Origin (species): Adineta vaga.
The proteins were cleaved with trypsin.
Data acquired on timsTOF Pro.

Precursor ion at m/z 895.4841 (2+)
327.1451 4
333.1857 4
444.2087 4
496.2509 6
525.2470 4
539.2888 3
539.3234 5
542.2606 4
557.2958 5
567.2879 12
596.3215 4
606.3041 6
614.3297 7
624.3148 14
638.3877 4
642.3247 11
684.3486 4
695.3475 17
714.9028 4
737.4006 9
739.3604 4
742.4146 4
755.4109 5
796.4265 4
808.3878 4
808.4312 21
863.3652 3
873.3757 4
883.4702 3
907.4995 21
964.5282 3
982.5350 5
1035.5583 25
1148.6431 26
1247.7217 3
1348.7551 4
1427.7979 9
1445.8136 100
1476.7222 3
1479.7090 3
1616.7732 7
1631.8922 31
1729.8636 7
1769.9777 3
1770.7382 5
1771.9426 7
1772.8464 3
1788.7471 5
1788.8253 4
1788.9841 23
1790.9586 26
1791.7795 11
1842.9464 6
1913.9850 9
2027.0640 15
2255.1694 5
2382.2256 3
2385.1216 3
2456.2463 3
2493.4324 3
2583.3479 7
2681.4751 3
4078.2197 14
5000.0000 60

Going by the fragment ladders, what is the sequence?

Precursor neutral mass is 1788.954 Da (m/z 895.4841, charge state 2+).

y series, C-terminal residue first, counted from water plus a proton (19.018):
y? 333.1857: +314.1679 = a gap that may be K + W (this step gives no order)
y? 496.2509: +163.0652 = Y
y? 567.2879: +71.0370 = A
y? 695.3475: +128.0596 = Q
y? 808.4312: +113.0837 = L/I
y? 907.4995: +99.0683 = V
y? 1035.5583: +128.0588 = Q
y? 1148.6431: +113.0848 = L/I
y? 1247.7217: +99.0786 = V
y? 1348.7551: +101.0334 = T
y? 1445.8136: +97.0585 = P
y? 1631.8922: +186.0786 = W
From the last y ion to the intact peptide (MH+): 158.07 = a gap that may be A + S, or G + T (this step gives no order)

b ladder, read from the N-terminal end, beginning with a proton (1.007):
b? 642.3247: +641.3174 = an open gap
b? 755.4109: +113.0862 = L/I
b? 883.4702: +128.0593 = Q
b? 982.5350: +99.0648 = V

Reading, N- to C-terminus: <158.07>WPTVLQVLQAY<314.1679> (unresolved stretches are given as masses). I and L are not distinguished.

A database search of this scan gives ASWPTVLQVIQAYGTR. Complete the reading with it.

The gap of 158.07 is AS, calculated 158.069.
The gap of 314.1679 is GTR, calculated 314.170.
The peptide's calculated mass is 1788.952 Da.

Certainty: firm, 99%
Explained peaks:
327.1451,b3-18
333.1857,y3
496.2509,y4
525.2470,b5-18
567.2879,y5
614.3297,a6
624.3148,b6-18
638.3877,internal-PTVLQV
642.3247,b6
695.3475,y6
714.9028,y13-17^2
737.4006,b7-18
755.4109,b7
808.4312,y7
883.4702,b8
907.4995,y8
964.5282,b9-18
982.5350,b9
1035.5583,y9
1148.6431,y10
1247.7217,y11
1348.7551,y12
1427.7979,y13-18
1445.8136,y13
1631.8922,y14